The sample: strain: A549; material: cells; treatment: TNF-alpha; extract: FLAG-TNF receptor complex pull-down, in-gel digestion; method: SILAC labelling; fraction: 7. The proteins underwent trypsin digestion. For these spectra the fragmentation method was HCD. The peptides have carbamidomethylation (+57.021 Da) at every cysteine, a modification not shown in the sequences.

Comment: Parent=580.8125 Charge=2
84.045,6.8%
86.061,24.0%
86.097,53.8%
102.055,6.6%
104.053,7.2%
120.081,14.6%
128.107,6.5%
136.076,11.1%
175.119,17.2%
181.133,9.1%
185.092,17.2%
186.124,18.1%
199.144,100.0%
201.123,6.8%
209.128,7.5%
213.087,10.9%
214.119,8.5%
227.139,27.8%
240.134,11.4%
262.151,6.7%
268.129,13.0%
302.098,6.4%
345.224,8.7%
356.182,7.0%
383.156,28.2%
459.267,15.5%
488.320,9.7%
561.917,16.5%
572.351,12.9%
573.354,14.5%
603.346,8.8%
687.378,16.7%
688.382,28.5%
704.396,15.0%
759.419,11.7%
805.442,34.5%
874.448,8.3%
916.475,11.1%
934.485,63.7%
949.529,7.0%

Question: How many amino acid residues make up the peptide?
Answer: 10 residues.

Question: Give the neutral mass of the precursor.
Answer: Mass (neutral) 1159.610 Da, computed as (m/z − 1.00728) × 2.

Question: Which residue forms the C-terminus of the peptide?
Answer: Arginine (R)

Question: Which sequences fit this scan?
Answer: (+42.01)-AIETTDIISR (firm, 99%)

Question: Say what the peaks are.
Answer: 84.05 immonium E-H2O, 86.06 a1, 86.10 immonium L/I, 102.06 immonium E, 175.12 y1, 199.14 a2, 201.12 internal-IS, 209.13 b2-H2O, 227.14 b2, 262.15 y2, 356.18 b3, 488.32 y4, 603.35 y5, 704.40 y6, 805.44 y7, 916.48 y8-H2O, 934.49 y8

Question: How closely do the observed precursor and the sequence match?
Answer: The theoretical value, m/z 580.8115, yields a relative error of +1.7 ppm.

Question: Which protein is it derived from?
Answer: Serine/threonine-protein phosphatase PGAM5, mitochondrial (PGAM5, Q96HS1), residues 153 to 162.

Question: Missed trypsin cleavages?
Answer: None.